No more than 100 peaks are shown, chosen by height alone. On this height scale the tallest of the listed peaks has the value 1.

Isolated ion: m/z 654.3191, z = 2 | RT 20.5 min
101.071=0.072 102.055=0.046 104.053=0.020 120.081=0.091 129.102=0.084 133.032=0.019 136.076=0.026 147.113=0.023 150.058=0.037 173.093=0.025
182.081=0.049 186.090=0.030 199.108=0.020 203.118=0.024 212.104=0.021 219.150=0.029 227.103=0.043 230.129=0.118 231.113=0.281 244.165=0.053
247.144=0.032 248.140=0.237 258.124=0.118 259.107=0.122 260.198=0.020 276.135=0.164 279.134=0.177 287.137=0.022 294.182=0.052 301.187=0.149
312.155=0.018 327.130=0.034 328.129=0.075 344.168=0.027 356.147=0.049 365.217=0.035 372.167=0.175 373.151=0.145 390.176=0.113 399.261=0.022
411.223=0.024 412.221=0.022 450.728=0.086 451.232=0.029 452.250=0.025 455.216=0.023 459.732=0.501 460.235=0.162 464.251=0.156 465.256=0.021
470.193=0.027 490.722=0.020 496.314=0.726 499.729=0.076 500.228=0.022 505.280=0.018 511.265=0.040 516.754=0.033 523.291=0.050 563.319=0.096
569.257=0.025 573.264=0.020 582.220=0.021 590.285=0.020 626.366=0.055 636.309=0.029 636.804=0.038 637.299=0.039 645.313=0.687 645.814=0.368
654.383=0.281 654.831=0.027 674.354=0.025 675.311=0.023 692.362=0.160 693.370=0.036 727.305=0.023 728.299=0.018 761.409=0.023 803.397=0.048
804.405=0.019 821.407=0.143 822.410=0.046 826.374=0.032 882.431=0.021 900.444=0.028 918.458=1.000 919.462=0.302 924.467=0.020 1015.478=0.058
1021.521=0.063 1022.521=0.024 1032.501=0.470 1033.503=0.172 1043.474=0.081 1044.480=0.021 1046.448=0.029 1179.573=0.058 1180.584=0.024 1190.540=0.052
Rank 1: QFNPEEVYGPK
Probability correct: 99%
Calculated monoisotopic mass: 1306.6194 Da | Precursor error: +3.3 ppm | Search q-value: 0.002 | Neutral mass: 1306.624 Da | Order not fixed by the main ion series: none
Annotation: 101.071 a1 | 102.055 imm. E | 120.081 imm. F | 129.102 y1-H2O | 136.076 imm. Y | 147.113 y1 | 199.108 int. PE-CO | 212.104 int. NP | 227.103 int. PE | 244.165 y2 | 248.140 a2 | 258.124 b2-H2O | 259.107 b2-NH3 | 276.135 b2 | 301.187 y3 | 356.147 int. PEE | 372.167 b3-H2O | 373.151 b3-NH3 | 390.176 b3 | 450.728 y8-H2O++ | 451.232 y8-H2O++ M+1 | 455.216 int. PEEV | 459.732 y8++ | 460.235 y8++ M+1 | 464.251 y4 | 465.256 y4 M+1 | 516.754 y9++ | 563.319 y5 | 590.285 y10++ | 645.313 prec-H2O++ | 645.814 prec-H2O++ M+1 | 674.354 y6-H2O | 692.362 y6 | 693.370 y6 M+1 | 727.305 b6-H2O | 803.397 y7-H2O | 804.405 y7-H2O M+1 | 821.407 y7 | 822.410 y7 M+1 | 826.374 b7-H2O | 900.444 y8-H2O | 918.458 y8 | 919.462 y8 M+1 | 1015.478 y9-NH3 | 1032.501 y9 | 1033.503 y9 M+1 | 1179.573 y10 | 1180.584 y10 M+1

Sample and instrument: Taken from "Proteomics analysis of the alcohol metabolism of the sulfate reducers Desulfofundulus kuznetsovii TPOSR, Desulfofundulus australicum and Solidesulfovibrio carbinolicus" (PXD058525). Label-free proteomics of sulfate-reducing bacteria grown on different alcohols as electron donors, with lactate as a non-alcohol control, to identify the alcohol dehydrogenases and aldehyde oxidoreductases used. Desulfofundulus kuznetsovii TPOSR was grown on methanol, ethanol, propanediols, butanol, pentanol and heptanol, with and without cobalt and vitamin B12. Desulfofundulus australicum and Solidesulfovibrio carbinolicus were grown on methanol, ethanol and lactate, in biological triplicates. Sample details: organism: Desulfofundulus kuznetsovii; strain: TPOSR; material: cells; genotype: wild type; treatment: electron donor: lactate (control); dose: 20 mM; time: mid-exponential phase; setting: 55 °C. enzyme=trypsin. Spectra were acquired by HCD fragmentation; the instrument was Orbitrap Exploris 480.